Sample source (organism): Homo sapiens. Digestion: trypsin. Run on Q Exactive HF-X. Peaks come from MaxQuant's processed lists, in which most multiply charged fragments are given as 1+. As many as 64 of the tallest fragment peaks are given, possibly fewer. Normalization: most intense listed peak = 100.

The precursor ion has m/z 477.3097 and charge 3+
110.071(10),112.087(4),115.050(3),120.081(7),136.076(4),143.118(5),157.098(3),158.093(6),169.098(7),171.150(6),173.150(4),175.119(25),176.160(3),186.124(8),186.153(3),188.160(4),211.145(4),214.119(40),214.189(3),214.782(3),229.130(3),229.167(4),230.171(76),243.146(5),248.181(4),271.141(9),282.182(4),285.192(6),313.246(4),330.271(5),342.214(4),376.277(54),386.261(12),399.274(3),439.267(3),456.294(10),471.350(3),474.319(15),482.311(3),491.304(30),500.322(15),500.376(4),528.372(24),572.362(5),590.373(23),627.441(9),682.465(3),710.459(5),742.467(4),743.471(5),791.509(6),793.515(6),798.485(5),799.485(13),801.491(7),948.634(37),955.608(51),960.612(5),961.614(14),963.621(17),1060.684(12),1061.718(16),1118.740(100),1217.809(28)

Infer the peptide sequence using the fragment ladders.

A precursor at m/z 477.3097 with charge 3+ means a neutral mass of 1428.907 Da.

From the C-terminus, the y series, with water plus one proton (19.018) as its origin:
y1 376.277: +357.259 = K(+229.16)
y2 491.304: +115.027 = D
y3 590.373: +99.069 = V
Intact peptide (MH+) less the final y ion: 839.54 = an open gap

From the N-terminus, the b series, with one proton (1.007) as its origin:
b ion 115.050: +114.043 = perhaps N, or G + G
b ion 214.119: +99.069 = V

From b 214.119, y 590.373 and the neutral mass: 626.43 = an open gap

What the steps support is [114.043 Da]V[626.43 Da]VDK[TMT6plex]; they leave the rest open.

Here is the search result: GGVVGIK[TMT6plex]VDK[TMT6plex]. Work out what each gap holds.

GG accounts for the 114.043 gap (calc. 114.043).
VGIK[TMT6plex] accounts for the 626.43 gap (calc. 626.432).
Total: 1428.907 Da calculated, 1428.907 Da from the precursor.

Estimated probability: 99%
Peak assignments: {"b2+": 115.05, "a3+": 186.12, "b3+": 214.12, "whole tag": 230.17, "y1+": 376.28, "y4++": 474.32, "y2+": 491.30, "internal GIK[TMT6plex]": 528.37, "y3-H2O+": 572.36, "y3+": 590.37, "internal VGIK[TMT6plex]": 627.44}